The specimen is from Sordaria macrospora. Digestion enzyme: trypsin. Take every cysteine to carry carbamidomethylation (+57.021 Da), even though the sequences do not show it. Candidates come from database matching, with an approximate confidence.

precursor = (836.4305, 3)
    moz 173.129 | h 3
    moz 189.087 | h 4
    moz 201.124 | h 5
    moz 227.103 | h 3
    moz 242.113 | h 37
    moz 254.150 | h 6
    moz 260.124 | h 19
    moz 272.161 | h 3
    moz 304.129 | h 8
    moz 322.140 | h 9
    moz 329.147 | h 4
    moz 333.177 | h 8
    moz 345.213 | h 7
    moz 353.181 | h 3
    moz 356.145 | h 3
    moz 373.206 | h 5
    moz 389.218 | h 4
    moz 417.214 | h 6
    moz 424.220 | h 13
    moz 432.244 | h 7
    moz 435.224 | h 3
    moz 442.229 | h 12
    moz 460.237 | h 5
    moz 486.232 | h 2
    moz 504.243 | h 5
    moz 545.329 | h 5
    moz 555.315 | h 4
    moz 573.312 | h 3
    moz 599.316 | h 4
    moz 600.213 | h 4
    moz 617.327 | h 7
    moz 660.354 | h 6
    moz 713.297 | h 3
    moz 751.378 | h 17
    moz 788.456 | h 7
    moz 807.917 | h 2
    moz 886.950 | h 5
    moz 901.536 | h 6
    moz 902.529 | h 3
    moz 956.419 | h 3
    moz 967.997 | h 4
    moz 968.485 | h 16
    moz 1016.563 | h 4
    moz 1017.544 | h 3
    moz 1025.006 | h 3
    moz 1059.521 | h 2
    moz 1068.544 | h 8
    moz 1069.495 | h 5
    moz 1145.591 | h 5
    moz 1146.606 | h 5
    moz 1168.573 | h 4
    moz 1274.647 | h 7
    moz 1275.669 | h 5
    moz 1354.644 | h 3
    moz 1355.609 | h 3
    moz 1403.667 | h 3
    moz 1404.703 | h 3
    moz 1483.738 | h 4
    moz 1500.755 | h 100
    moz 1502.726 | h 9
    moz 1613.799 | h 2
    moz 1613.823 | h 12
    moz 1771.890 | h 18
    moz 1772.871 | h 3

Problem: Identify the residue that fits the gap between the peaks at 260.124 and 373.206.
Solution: A difference of 113.082 is observed; it matches leucine or isoleucine (L/I), residue mass 113.084.

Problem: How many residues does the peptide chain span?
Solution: 23 amino acid residues.

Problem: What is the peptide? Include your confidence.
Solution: STAISLYGTLPEEEDIKDIVGQ(deam)K, confident, 98%

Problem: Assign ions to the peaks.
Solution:
| m/z | ion |
|---|---|
| 173.129 | IS-CO internal |
| 189.087 | b2 |
| 201.124 | IS internal |
| 227.103 | PE internal |
| 242.113 | b3-H2O |
| 254.150 | AIS-H2O internal |
| 260.124 | b3 |
| 272.161 | AIS internal |
| 304.129 | YGT-H2O internal |
| 322.140 | YGT internal |
| 333.177 | y3 |
| 345.213 | a4 |
| 356.145 | PEE internal |
| 373.206 | b4 |
| 432.244 | y4 |
| 435.224 | LYGT internal |
| 442.229 | b5-H2O |
| 460.237 | b5 |
| 545.329 | y5 |
| 555.315 | b6-H2O |
| 573.312 | y10++ |
| 600.213 | PEEED internal |
| 660.354 | y6 |
| 713.297 | PEEEDI internal |
| 788.456 | y7 |
| 901.536 | y8 |
| 967.997 | y17++ |
| 1016.563 | y9 |
| 1059.521 | y19-NH3++ |
| 1145.591 | y10 |
| 1274.647 | y11 |
| 1403.667 | y12 |
| 1483.738 | y13-NH3 |
| 1500.755 | y13 |
| 1613.823 | y14 |
| 1771.890 | y16 |

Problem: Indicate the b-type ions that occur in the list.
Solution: b2, b3, b4 and b5.

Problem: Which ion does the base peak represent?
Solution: The ion at m/z 1500.755 is y13, corresponding to the last 13 residues (PEEEDIKDIVGQK), charge 1+.

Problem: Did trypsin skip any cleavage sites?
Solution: Missed after K17; count 1.

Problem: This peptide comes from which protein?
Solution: Elongation factor 2 (SMACR_00852, A0A8S9A7J5), residues 72 to 94.